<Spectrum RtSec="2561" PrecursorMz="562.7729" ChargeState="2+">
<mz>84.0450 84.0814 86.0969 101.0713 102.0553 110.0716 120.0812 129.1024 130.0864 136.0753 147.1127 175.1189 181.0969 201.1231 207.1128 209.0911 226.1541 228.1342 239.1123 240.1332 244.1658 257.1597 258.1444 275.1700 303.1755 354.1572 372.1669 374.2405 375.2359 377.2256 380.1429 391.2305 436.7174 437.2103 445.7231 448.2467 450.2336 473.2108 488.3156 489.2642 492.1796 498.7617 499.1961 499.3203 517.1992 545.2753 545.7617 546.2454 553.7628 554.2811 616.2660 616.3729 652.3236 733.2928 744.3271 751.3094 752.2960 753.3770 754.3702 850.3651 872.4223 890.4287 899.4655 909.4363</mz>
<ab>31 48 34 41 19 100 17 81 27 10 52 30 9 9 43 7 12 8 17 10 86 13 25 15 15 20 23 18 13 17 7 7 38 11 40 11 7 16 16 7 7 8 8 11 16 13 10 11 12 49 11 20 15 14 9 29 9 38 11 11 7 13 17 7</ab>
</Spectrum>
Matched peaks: {"147.1127": "y1", "275.1700": "y2", "374.2405": "y3", "489.2642": "y4", "652.3236": "y5", "753.3770": "y6", "890.4287": "y7", "445.7231": "y7++", "372.1669": "b3", "473.2108": "b4", "751.3094": "b6", "850.3651": "b7", "129.1024": "y1-H2O", "130.0864": "y1-NH3", "257.1597": "y2-H2O", "258.1444": "y2-NH3", "872.4223": "y7-H2O", "436.7174": "y7-H2O++", "437.2103": "y7-NH3++", "354.1572": "b3-H2O", "733.2928": "b6-H2O", "207.1128": "a2", "553.7628": "precursor-H2O++", "228.1342": "internal VQ", "239.1123": "internal HT", "380.1429": "internal TYD", "517.1992": "internal HTYD", "84.0450": "imm(Q-NH3)", "84.0814": "imm(K-NH3)", "101.0713": "imm(Q)", "110.0716": "imm(H)", "120.0812": "imm(F)", "136.0753": "imm(Y)"}
Proposed peptide: SFHTYDVQK
Chance of being right: 99%
Mods: none | Chemical formula: C51H73N13O16 | Mass error: +1.3 ppm | Bond coverage: 7 of 8 | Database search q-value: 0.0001 | Species: Homo sapiens | Precursor neutral mass: 1123.531 Da

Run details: Sample source (organism): Homo sapiens. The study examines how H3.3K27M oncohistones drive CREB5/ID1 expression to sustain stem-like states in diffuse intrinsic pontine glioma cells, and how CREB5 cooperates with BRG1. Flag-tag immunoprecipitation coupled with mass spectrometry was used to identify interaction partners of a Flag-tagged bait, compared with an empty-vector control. Sample details: material: anti-Flag immunoprecipitate from whole-cell lysate; extract: Flag affinity pull-down, SDS-PAGE gel bands. The digesting enzyme was trypsin. Instrument: Q Exactive HF; fragmentation: HCD.